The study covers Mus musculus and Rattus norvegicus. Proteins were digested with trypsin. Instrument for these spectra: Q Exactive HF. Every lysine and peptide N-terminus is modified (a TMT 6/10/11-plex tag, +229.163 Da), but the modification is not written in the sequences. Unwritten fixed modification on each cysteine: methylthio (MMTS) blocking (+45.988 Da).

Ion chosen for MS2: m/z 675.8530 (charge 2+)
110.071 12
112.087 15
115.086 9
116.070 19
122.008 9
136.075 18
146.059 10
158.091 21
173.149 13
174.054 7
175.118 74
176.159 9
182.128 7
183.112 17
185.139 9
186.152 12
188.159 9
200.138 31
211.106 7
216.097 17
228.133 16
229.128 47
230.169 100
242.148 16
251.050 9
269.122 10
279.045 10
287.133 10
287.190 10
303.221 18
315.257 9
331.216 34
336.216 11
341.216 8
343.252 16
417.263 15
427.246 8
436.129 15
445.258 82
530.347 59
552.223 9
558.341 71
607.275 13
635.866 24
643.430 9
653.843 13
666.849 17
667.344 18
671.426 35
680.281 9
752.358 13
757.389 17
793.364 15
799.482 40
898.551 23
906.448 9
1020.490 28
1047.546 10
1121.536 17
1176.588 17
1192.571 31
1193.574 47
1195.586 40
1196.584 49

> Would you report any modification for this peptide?
No reportable modification.

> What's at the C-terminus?
It is arginine (R).

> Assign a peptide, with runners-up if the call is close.
TNLLQVCER, 0.99

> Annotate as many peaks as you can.
  112.087 Imm-R-NH3
  158.091 y_1-NH3+
  175.118 y_1+
  200.138 internal NL-CO
  228.133 internal NL
  230.169 tag ion
  242.148 internal LQ
  251.050 internal CE-CO
  279.045 internal CE
  287.133 y_2-NH3+
  303.221 a_1+
  331.216 b_1+
  341.216 internal NLL
  417.263 a_2+
  427.246 b_2-H2O+
  436.129 y_3-NH3+
  445.258 b_2+
  530.347 a_3+
  552.223 y_4+
  558.341 b_3+
  643.430 a_4+
  666.849 precursor-H2O++
  667.344 precursor-NH3++
  671.426 b_4+
  680.281 y_5+
  793.364 y_6+
  799.482 b_5+
  898.551 b_6+
  906.448 y_7+
  1020.490 y_8+
  1047.546 b_7+
  1176.588 b_8+

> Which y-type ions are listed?
y1, y4, y5, y6, y7 and y8.

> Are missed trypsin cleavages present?
Missed cleavages: none.